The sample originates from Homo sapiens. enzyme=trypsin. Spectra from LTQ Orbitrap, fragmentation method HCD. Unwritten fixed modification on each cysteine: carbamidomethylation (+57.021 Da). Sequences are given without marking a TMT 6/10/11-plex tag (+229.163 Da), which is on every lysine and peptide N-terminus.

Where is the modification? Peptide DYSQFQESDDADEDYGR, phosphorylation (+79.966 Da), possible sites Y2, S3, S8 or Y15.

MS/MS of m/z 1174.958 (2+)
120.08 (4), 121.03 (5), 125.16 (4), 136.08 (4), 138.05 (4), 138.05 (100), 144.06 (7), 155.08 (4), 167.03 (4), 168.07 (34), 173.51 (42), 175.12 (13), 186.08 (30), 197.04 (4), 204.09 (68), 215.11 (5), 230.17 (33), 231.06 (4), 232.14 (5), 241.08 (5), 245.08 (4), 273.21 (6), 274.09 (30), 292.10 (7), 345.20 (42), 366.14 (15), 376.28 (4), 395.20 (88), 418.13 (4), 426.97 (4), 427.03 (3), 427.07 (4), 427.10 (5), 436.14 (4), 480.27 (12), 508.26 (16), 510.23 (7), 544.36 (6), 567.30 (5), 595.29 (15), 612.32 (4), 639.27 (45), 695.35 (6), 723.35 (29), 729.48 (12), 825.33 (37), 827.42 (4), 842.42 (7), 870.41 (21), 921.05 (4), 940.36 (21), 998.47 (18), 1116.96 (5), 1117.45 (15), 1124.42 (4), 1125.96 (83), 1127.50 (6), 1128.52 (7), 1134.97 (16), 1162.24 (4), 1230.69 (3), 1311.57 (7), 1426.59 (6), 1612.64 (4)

The answer is S8, corresponding to DYSQFQES(+79.97)DDADEDYGR. When tested against b4 at 723.35, b5 at 870.41 and b6 at 998.47, the placement at S8 holds and the placement at S3 does not. What is seen for b4 at 723.35, b5 at 870.41 and b6 at 998.47 fits S8 and does not fit Y2. S8, not Y15, is consistent with y3 at 395.20, y5 at 639.27 and y7 at 825.33.

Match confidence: 99%
Annotation: 395.20 -> y3, 1125.96 -> precursor-H3PO4++, 639.27 -> y5, 345.20 -> b1, 825.33 -> y7, 230.17 -> intact tag, 723.35 -> b4, 940.36 -> y8, 870.41 -> b5, 998.47 -> b6, 508.26 -> b2, 595.29 -> b3, 175.12 -> y1, 480.27 -> a2, 510.23 -> y4, 842.42 -> a5, 1311.57 -> b9-H3PO4, 1426.59 -> b10-H3PO4, 695.35 -> a4, 567.30 -> a3, 232.14 -> y2, 215.11 -> y2-NH3, 1124.42 -> y10-H3PO4, 245.08 -> int DE, 120.08 -> immonium F, 231.06 -> int DD, 136.08 -> immonium Y